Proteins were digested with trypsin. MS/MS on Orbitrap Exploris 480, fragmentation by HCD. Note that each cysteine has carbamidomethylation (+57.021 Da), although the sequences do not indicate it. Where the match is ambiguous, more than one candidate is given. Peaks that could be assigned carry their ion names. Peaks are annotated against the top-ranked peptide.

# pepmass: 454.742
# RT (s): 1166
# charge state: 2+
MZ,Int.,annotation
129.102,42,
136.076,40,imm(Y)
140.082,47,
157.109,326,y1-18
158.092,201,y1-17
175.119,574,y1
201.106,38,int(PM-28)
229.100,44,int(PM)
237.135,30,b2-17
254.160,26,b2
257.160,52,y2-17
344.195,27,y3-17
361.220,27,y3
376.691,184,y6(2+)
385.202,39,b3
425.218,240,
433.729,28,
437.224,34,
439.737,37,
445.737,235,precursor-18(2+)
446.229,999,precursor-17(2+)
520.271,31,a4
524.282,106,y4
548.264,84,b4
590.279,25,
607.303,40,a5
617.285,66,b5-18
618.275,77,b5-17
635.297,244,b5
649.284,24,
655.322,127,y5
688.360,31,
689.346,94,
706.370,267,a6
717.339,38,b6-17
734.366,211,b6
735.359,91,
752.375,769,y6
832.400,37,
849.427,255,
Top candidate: RPMYSVR - high, 99%
Modifications: none
Formula: C39H65N13O10S
Calculated mass: 907.4698 Da
Explained intensity: 83%
Backbone bonds with an ion: 6 of 6